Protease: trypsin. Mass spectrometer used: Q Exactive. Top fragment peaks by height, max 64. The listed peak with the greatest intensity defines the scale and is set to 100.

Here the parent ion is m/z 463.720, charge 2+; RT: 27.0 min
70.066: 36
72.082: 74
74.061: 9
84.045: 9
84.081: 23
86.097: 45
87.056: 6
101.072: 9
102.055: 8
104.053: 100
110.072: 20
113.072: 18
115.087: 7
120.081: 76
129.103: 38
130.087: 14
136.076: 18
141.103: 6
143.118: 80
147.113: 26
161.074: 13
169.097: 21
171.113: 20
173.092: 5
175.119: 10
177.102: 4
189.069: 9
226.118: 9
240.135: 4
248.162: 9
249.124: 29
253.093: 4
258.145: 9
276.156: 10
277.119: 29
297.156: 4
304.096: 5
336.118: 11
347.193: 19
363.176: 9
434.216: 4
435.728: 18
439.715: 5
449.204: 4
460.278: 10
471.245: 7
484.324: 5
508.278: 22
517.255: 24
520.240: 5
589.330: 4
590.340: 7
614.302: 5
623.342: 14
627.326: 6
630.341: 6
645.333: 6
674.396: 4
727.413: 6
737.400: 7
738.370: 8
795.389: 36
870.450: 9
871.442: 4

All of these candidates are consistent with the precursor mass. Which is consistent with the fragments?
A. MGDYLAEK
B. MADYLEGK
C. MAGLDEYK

A, peptide MGDYLAEK. How many b and y ions match? 9 for A, 2 for B and 2 for C.

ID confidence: secure, 99%
Fragment ions: 147.11 -> y1 | 276.16 -> y2 | 347.19 -> y3 | 460.28 -> y4 | 623.34 -> y5 | 738.37 -> y6 | 795.39 -> y7 | 189.07 -> b2 | 304.10 -> b3 | 129.10 -> y1-H2O | 130.09 -> y1-NH3 | 258.15 -> y2-H2O | 161.07 -> a2 | 336.12 -> internal GDY | 449.20 -> internal GDYL | 84.05 -> immonium E-H2O | 84.08 -> immonium K-NH3 | 86.10 -> immonium L/I | 102.06 -> immonium E | 104.05 -> immonium M | 136.08 -> immonium Y